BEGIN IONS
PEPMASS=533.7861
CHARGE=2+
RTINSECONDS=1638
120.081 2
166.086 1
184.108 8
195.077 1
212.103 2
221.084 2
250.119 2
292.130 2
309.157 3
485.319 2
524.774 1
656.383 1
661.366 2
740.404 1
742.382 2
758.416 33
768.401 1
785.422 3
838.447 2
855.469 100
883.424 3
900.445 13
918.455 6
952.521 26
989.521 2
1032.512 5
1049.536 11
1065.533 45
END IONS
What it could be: {"NPPPASRQSL": "90%"}
Modified residues: none
Formula: C45H75N15O15
Explained intensity: 64%
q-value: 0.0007
Source protein: Zinc finger MIZ domain-containing protein 2 (ZMIZ2, Q8NF64)
Position in protein: 839-848
Protein's organism: Homo sapiens
Observed mass: 1065.558 Da
Order not fixed by the main ion series: A5-L10
Labelled peaks:
y8: 855.469
y7: 758.416
y9: 952.521
a2: 184.108
b3: 309.157
b2: 212.103
b3-NH3: 292.130
y8-NH3: 838.447
y6: 661.366
y7-H2O: 740.404
b2-NH3: 195.077

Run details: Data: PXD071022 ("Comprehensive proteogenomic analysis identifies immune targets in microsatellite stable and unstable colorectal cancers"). The specimen is from Homo sapiens. Sample conditions: material: primary tumor tissue (colon); clinical group: colorectal adenocarcinoma; extract: HLA class I peptides (W6/32 immunoprecipitation). There was no protease digestion in this experiment. Instrument for these spectra: Orbitrap Ascend.